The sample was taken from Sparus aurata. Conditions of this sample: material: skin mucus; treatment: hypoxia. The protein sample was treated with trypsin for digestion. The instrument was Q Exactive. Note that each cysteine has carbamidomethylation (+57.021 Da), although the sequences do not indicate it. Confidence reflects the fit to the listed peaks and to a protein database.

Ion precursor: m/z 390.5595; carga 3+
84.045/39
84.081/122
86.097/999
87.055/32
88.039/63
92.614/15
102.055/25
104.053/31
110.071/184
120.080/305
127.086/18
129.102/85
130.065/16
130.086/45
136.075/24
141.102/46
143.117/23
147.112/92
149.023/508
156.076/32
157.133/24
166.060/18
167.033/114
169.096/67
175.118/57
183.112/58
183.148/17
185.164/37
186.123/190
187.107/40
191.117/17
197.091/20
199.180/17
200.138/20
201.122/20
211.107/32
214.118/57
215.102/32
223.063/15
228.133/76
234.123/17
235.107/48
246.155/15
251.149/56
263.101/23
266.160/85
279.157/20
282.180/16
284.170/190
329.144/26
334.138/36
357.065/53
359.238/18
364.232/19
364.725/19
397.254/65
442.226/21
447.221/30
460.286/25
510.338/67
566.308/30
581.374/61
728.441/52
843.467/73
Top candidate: LNVDFALIHK (99%)
Mods: none
Cleavages seen: 8 of 9
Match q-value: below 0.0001
Fragment assignments:
84.045/39 ?
84.081/122 imm. K-NH3
86.097/999 imm. L/I
87.055/32 imm. N
88.039/63 imm. D
92.614/15 ?
102.055/25 ?
104.053/31 ?
110.071/184 imm. H
120.080/305 imm. F
127.086/18 ?
129.102/85 y1-H2O
130.065/16 ?
130.086/45 y1-NH3
136.075/24 ?
141.102/46 ?
143.117/23 ?
147.112/92 y1
149.023/508 ?
156.076/32 ?
157.133/24 ?
166.060/18 ?
167.033/114 ?
169.096/67 ?
175.118/57 ?
183.112/58 ?
183.148/17 ?
185.164/37 ?
186.123/190 internal-NV-CO
187.107/40 internal-VD-CO
191.117/17 ?
197.091/20 ?
199.180/17 ?
200.138/20 a2
201.122/20 ?
211.107/32 b2-NH3
214.118/57 internal-NV
215.102/32 internal-VD
223.063/15 ?
228.133/76 b2
234.123/17 ?
235.107/48 internal-DF-CO
246.155/15 ?
251.149/56 internal-IH
263.101/23 internal-DF
266.160/85 y2-H2O
279.157/20 ?
282.180/16 ?
284.170/190 y2
329.144/26 internal-NVD
334.138/36 internal-DFA
357.065/53 ?
359.238/18 ?
364.232/19 internal-LIH
364.725/19 y6++
397.254/65 y3
442.226/21 b4
447.221/30 internal-DFAL
460.286/25 ?
510.338/67 y4
566.308/30 ?
581.374/61 y5
728.441/52 y6
843.467/73 y7